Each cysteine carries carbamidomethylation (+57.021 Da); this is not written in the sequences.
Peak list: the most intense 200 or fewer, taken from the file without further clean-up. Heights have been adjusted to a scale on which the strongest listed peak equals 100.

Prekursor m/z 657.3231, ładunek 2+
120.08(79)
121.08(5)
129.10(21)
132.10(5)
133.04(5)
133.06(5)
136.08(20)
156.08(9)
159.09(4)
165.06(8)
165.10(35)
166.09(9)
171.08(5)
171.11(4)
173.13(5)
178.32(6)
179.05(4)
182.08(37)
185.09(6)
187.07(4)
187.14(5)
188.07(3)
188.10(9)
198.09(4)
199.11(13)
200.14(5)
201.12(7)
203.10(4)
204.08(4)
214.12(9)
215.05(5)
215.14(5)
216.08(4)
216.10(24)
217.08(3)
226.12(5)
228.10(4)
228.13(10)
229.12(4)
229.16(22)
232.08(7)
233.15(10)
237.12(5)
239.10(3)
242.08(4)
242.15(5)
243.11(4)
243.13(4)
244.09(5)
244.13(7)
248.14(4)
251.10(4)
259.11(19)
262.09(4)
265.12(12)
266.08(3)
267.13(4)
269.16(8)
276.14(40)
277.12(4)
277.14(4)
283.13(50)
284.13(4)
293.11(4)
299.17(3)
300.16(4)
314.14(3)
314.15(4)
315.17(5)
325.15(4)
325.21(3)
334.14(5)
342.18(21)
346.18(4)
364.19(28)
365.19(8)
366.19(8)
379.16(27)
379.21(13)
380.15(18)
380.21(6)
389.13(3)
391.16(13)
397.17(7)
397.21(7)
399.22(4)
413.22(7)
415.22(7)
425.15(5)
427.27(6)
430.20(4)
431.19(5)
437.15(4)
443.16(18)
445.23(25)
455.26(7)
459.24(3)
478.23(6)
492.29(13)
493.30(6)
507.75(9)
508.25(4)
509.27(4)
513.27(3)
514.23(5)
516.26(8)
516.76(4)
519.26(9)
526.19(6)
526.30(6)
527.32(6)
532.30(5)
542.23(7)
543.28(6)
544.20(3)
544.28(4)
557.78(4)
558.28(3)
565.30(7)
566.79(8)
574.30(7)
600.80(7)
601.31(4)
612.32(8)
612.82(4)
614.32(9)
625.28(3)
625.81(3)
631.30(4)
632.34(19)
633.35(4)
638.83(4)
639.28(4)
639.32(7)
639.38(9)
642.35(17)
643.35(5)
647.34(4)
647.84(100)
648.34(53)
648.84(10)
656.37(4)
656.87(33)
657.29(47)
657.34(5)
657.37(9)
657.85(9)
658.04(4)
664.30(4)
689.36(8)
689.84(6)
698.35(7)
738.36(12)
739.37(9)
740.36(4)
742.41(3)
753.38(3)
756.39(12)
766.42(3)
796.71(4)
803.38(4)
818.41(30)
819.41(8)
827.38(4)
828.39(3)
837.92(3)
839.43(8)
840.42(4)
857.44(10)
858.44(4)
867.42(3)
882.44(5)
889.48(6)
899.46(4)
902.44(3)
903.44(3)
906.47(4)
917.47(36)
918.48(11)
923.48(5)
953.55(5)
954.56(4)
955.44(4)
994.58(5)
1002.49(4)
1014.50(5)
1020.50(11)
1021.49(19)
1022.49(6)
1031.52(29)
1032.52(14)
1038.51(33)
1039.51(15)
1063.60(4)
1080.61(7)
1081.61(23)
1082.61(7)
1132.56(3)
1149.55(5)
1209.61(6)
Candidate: FQDKLGEVNTY
Confidence in the match: confident
PTMs: none
Molecular formula: C59H88N14O20
Error: +1.3 ppm
Share of listed intensity explained: 40%
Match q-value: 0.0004
Organism: Homo sapiens
What each peak is: 120.08 -> imm(F), 283.13 -> y2, 276.14 -> b2, 182.08 -> y1, 917.47 -> b8, 1038.51 -> y9, 818.41 -> b7, 1031.52 -> b9, 379.16 -> y3-H2O, 216.10 -> int(NT), 136.08 -> imm(Y), 632.34 -> b5, 1021.49 -> y9-NH3, 259.11 -> b2-NH3, 380.15 -> y3-NH3, 1039.51 -> y9 isotope, 1032.52 -> b9 isotope, 391.16 -> b3, 265.12 -> y2-H2O, 1020.50 -> y9-H2O, 918.48 -> b8 isotope, 507.75 -> b9-NH3 2+, 519.26 -> b4, 188.10 -> int(NT-CO), 214.12 -> int(VN), 516.26 -> b9 2+, 819.41 -> b7 isotope, 566.79 -> b10 2+, 689.36 -> b6, 244.13 -> int(DK), 201.12 -> int(EV-CO), 397.17 -> y3, 1022.49 -> y9-NH3 isotope, 478.23 -> y4-H2O, 889.48 -> a8, 121.08 -> imm(F) isotope, 1149.55 -> y10-NH3, 1014.50 -> b9-NH3, 244.09 -> int(QD), 315.17 -> int(VNT), 923.48 -> y8, 284.13 -> y2 isotope, 187.07 -> int(GE), 248.14 -> a2, 516.76 -> b9 2+ isotope, 508.25 -> b9-NH3 2+ isotope, 171.11 -> int(LG), 399.22 -> int(LGEV), 906.47 -> y8-NH3, 229.12 -> int(EV), 198.09 -> int(NT-H2O), 277.14 -> b2 isotope, 300.16 -> int(LGE), 899.46 -> b8-H2O, 633.35 -> b5 isotope, 557.78 -> b10-H2O 2+, 664.30 -> y6-H2O, 1132.56 -> b10, 625.28 -> y5, 459.24 -> b8 2+, 558.28 -> b10-H2O 2+ isotope

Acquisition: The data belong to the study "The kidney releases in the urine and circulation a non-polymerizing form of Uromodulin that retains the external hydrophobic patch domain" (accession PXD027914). Sample species: Homo sapiens. Sample conditions: method: Orbitrap Fusion Lumos, chymotrypsin digest, EThcD. The enzyme used for digestion was chymotrypsin. Fragmentation was carried out by HCD.